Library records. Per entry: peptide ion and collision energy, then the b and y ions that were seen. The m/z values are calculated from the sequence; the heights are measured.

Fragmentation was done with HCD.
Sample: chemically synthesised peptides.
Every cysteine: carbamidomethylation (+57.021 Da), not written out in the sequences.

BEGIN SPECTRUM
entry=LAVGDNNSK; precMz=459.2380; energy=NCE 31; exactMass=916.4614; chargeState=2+
#m/z;Int.;label
147.113;36;y1
185.128;90;b2
234.145;4;y2
284.197;3;b3
341.218;1;b4
348.188;6;y3
367.177;21;y7 2+
462.231;16;y4
570.288;1;b6
577.258;8;y5
634.279;100;y6
684.331;1;b7
733.348;89;y7
771.363;3;b8
804.385;42;y8
END SPECTRUM

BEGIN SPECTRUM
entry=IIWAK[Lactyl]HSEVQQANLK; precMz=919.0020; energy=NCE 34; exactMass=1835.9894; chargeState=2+
#m/z;Int.;label
147.113;43;y1
227.175;36;b2
260.197;56;y2
374.240;42;y3
413.255;45;b3
445.277;31;y4
484.292;32;b4
573.336;12;y5
577.302;28;y10 2+
677.360;20;y11 2+
701.394;17;y6
800.462;14;y7
805.918;31;y13 2+
821.467;21;b6
929.505;19;y8
1016.537;55;y9
1037.542;24;b8
1136.610;47;b9
1153.596;100;y10
1264.668;18;b10
1353.712;17;y11
1424.749;24;y12
1463.764;21;b12
1610.828;17;y13
END SPECTRUM

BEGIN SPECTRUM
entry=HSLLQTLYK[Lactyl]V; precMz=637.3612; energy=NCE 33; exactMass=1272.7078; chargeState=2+
#m/z;Int.;label
118.086;6;y1
225.098;22;b2
290.166;10;b5 2+
318.202;100;y2
338.182;21;b3
340.690;8;b6 2+
397.232;2;b7 2+
451.266;29;b4
481.266;17;y3
579.325;35;b5
680.373;36;b6
793.457;63;b7
956.520;67;b8
1156.636;5;b9
END SPECTRUM

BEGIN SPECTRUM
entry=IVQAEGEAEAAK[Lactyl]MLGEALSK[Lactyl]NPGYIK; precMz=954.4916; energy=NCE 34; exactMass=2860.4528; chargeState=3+
#m/z;Int.;label
147.113;52;y1
260.197;21;y2
341.218;21;b3
577.334;100;y5
635.320;19;b12 2+
691.377;47;y6
727.362;25;b7
978.525;71;y8
1069.516;37;b11
1162.647;96;y10
1348.711;41;y12
END SPECTRUM

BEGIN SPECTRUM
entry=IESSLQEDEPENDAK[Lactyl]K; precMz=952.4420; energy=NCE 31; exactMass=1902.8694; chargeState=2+
#m/z;Int.;label
147.113;24;y1
243.134;62;b2
330.166;30;b3
347.229;23;y2
417.198;16;b4
418.266;39;y3
530.282;13;b5
533.293;6;y4
647.336;18;y5
658.341;2;b6
787.863;9;y13 2+
873.431;100;y7
1002.474;12;y8
1031.453;10;b9
1117.501;35;y9
1246.543;42;y10
1374.602;25;y11
1487.686;3;y12
1557.655;8;b14
1574.718;2;y13
1661.750;2;y14
1790.793;3;y15
END SPECTRUM

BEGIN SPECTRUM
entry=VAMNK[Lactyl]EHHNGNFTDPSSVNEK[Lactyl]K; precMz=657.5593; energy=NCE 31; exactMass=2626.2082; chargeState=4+
#m/z;Int.;label
147.113;11;y1
171.113;27;b2
302.153;1;b3
345.195;4;y5 2+
347.229;24;y2
416.196;5;b4
435.532;1;b11 3+
476.271;10;y3
480.753;29;y8 2+
510.240;2;b8 2+
518.237;1;b13 3+
556.579;2;b14 3+
567.261;4;b9 2+
590.314;45;y4
595.772;1;b10 2+
616.312;4;b5
652.794;19;b11 2+
689.383;12;y5
726.328;14;b12 2+
745.355;2;b6
776.415;30;y6
776.852;4;b13 2+
834.365;100;b14 2+
843.387;2;y21 3+
863.447;16;y7
882.414;3;b7
882.892;2;b15 2+
926.408;4;b16 2+
960.500;9;y8
969.924;1;b17 2+
1019.458;3;b18 2+
1075.527;1;y9
1133.516;3;b9
1190.537;3;b10
1323.643;2;y11
1667.723;2;b14
END SPECTRUM

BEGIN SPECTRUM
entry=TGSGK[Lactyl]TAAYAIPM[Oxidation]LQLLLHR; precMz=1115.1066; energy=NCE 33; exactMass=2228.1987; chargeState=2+
#m/z;Int.;label
175.119;67;y1
312.178;19;y2
425.262;14;y3
503.246;21;b5
779.489;12;y6
909.431;13;b9
1093.552;13;b11
1136.661;100;y9
1249.745;23;y10
1320.782;17;y11
1483.845;21;y12
END SPECTRUM

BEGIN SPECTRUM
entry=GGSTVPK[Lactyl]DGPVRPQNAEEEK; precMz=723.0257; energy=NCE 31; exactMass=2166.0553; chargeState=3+
#m/z;Int.;label
115.050;2;b2
147.113;9;y1
202.082;2;b3
276.155;9;y2
303.130;6;b4
402.198;4;b5
405.198;5;y3
534.241;2;y4
600.304;1;y10 2+
677.341;12;y12 2+
719.321;1;y6
734.855;6;y13 2+
834.913;2;y14 2+
847.379;1;y7
883.439;100;y15 2+
932.974;8;y16 2+
944.432;1;y8
983.497;1;y17 2+
1100.533;1;y9
1353.676;1;y12
1468.703;2;y13
END SPECTRUM

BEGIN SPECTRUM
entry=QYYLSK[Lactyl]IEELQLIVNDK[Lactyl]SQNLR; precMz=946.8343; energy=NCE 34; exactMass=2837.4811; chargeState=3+
#m/z;Int.;label
175.119;27;y1
288.203;10;y2
292.129;14;b2
402.246;15;y3
428.216;2;b6 2+
455.193;13;b3
484.758;2;b7 2+
530.305;9;y4
549.279;5;b8 2+
568.277;6;b4
613.801;8;b9 2+
617.337;34;y5
817.453;41;y6
855.425;15;b6
932.480;28;y7
968.509;18;b7
1046.522;96;y8
1097.551;12;b8
1145.591;100;y9
1226.594;25;b9
1258.675;47;y10
1339.678;8;b10
1371.759;25;y11
1467.737;6;b11
1499.818;7;y12
1612.902;3;y13
END SPECTRUM